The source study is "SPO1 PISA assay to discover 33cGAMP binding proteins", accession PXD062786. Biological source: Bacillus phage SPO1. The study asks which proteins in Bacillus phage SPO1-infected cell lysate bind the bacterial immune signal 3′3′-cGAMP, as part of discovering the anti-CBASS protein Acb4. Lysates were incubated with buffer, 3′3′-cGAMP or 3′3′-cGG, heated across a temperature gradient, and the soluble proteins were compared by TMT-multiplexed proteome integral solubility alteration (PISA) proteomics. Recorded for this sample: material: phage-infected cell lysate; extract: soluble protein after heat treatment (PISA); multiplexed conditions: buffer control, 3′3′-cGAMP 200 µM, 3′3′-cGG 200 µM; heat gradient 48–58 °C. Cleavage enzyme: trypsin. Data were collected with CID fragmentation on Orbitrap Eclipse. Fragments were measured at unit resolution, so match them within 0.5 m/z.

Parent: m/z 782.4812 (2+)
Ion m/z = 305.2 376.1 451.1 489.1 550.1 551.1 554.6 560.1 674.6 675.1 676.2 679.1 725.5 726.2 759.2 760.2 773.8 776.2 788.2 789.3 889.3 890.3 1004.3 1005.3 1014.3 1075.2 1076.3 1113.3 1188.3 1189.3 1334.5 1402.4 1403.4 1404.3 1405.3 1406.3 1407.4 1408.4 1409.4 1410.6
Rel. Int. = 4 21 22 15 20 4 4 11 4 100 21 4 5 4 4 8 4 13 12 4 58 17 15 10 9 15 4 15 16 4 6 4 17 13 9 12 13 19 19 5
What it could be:
1. [+304.2071]-ALADLPEVK[+304.2071]	confident
Chemical formula: C59[13C]14H124N12[15N]4O20
Monoisotopic mass: 1562.9529 Da
Observed mass: 1562.948 Da
Peaks accounted for:
mz,ion
451.1,y_1
550.1,y_2
679.1,y_3
776.2,y_4
889.3,y_5
1004.3,y_6
1075.2,y_7
376.1,b_1
489.1,b_2
560.1,b_3
675.1,b_4
788.2,b_5
1014.3,b_7
1113.3,b_8
759.2,y_4-NH3
760.2,a_5
551.1,y_2 isotope
676.2,b_4 isotope
789.3,b_5 isotope
890.3,y_5 isotope
1005.3,y_6 isotope
1076.3,y_7 isotope